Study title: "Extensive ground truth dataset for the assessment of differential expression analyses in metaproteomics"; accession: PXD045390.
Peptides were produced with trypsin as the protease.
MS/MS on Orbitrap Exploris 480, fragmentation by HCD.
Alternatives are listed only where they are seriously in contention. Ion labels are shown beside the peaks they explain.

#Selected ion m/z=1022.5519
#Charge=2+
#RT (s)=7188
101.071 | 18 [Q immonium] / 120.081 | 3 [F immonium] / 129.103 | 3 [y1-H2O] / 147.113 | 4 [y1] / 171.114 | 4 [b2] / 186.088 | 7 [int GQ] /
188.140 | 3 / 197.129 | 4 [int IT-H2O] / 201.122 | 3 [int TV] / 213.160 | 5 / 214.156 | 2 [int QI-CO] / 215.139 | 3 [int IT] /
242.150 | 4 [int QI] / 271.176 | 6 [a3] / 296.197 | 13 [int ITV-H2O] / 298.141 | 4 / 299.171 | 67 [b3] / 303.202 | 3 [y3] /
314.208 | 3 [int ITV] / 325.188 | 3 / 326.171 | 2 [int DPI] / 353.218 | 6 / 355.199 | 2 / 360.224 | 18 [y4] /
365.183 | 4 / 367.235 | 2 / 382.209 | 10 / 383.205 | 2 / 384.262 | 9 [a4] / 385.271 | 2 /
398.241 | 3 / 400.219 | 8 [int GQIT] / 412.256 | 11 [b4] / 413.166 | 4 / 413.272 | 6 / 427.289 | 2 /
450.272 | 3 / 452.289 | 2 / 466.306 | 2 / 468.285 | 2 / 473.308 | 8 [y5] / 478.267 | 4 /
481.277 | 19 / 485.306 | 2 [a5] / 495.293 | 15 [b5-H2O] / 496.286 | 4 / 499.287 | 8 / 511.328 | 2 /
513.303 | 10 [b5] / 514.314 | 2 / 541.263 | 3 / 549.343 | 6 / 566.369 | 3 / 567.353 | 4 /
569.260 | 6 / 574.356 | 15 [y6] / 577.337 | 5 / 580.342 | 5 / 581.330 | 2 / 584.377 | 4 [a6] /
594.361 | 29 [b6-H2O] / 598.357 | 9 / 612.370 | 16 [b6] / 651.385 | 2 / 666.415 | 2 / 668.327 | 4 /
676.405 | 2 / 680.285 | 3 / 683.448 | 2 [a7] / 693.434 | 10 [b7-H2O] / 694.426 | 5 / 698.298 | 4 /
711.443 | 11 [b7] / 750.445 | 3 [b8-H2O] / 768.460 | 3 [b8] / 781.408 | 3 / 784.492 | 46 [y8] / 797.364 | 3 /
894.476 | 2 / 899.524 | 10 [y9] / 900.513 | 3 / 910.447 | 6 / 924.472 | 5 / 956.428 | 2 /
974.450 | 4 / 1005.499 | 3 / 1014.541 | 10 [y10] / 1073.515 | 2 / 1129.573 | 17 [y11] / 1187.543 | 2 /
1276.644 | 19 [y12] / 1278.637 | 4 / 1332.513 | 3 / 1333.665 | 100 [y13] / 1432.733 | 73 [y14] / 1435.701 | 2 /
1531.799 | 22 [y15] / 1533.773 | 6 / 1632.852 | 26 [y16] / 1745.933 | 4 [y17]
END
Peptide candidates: {"LGQITVVGFDDDPITLGGVK": 0.99}
Modified residues: none; Calculated mass: 2043.0888 Da; Precursor mass error: +0.2 ppm; Explained intensity: 74%; Backbone bonds with an ion: 16 of 19; Neutral mass: 2043.089 Da